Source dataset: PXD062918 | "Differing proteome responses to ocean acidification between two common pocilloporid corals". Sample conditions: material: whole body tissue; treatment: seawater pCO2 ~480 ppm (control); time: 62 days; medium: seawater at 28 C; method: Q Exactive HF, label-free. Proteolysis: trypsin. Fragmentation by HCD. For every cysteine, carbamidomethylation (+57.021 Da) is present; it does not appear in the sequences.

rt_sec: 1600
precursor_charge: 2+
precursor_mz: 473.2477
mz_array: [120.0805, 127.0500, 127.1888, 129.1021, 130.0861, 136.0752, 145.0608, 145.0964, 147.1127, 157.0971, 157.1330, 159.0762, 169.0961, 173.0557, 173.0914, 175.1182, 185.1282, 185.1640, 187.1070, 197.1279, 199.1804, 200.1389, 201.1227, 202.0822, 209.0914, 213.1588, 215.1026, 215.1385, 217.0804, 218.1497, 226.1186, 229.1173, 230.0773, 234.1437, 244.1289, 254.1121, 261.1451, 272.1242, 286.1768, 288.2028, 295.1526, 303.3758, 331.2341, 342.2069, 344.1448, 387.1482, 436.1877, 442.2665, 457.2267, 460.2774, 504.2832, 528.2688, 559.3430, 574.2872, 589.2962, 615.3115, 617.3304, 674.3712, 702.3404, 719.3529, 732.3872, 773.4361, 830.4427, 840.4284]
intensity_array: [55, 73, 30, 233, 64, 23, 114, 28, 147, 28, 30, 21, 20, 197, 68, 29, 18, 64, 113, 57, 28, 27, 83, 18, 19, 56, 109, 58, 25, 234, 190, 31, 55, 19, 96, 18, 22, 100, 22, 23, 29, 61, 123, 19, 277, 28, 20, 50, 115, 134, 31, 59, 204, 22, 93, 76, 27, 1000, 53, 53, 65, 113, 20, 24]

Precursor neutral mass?
That works out to 944.481 Da: (m/z − 1.00728) × 2.

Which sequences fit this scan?
1. DGVDVEIAK (confidence 99%)

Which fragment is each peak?
ion	m/z
y(1)-H2O	129.1021
y(1)-NH3	130.0861
a(2)	145.0608
y(1)	147.1127
GV internal	157.0971
IA-CO internal	157.1330
b(2)	173.0557
IA internal	185.1282
VD-CO internal	187.1070
y(2)-H2O	200.1389
y(2)-NH3	201.1227
VD internal	215.1026
y(2)	218.1497
VE internal	229.1173
a(3)	244.1289
b(3)-H2O	254.1121
b(3)	272.1242
y(3)	331.2341
DVE internal	344.1448
b(4)	387.1482
y(4)-H2O	442.2665
DVEI internal	457.2267
y(4)	460.2774
y(5)	559.3430
y(6)	674.3712
y(7)	773.4361

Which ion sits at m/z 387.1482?
m/z 387.1482: b(4), the first 4 residues (DGVD), charge 1+.

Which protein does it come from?
Calnexin (CANX, A0A2B4RT57), residues 97 to 105.

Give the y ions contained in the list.
y1, y2, y3, y4, y5, y6 and y7.

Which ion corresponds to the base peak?
The peak at m/z 674.3712 is y(6): the last 6 residues (DVEIAK), charge 1+.